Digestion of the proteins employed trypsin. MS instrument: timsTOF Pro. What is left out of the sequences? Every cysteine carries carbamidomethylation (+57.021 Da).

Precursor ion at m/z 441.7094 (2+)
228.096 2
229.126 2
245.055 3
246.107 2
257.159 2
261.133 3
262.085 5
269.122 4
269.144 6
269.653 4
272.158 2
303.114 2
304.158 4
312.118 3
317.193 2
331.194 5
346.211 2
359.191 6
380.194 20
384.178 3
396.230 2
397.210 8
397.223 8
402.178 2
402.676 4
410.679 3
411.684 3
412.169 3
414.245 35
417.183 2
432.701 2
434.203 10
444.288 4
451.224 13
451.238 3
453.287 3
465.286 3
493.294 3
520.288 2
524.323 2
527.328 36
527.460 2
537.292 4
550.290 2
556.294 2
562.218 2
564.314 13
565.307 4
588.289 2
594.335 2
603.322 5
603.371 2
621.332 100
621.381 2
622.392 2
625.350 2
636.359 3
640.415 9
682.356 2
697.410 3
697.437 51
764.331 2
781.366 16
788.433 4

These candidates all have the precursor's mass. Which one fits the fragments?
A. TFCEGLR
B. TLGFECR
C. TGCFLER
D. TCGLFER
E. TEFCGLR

Option D. Counting the matched b and y ions gives 1 for A, 2 for B, 3 for C, 6 for D and 1 for E.

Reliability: 99%
Fragment ions: 262.085 -> b2; 304.158 -> y2; 432.701 -> prec-H2O^2; 434.203 -> y3-NH3; 451.224 -> y3; 564.314 -> y4; 603.322 -> y5-H2O; 621.332 -> y5; 764.331 -> y6-NH3; 781.366 -> y6